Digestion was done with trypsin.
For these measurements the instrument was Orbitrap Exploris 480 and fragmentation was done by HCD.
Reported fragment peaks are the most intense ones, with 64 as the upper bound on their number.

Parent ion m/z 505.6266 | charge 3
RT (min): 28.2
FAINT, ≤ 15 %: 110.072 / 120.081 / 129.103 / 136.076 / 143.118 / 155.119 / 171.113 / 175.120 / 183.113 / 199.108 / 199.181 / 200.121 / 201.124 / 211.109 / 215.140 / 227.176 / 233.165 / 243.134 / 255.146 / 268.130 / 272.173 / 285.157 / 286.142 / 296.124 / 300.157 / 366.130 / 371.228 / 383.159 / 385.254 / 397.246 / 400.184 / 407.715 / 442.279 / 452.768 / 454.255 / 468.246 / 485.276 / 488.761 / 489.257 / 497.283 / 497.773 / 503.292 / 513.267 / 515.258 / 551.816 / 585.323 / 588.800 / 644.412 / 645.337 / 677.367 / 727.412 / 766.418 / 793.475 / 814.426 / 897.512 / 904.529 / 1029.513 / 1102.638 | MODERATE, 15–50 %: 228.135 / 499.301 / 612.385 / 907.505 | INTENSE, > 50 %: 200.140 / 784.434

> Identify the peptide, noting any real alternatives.
IEGIPTPYLDRLK [99%]

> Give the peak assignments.
644.412  y5
904.529  y7
452.768  y7++
503.292  y8++
1102.638  y9
551.816  y9++
243.134  b2
300.157  b3
129.103  y1-H2O
200.140  y3-NH3++
215.140  a2
645.337  int PYLDR
136.076  Y immonium

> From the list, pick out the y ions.
y5, y7, y8 and y9.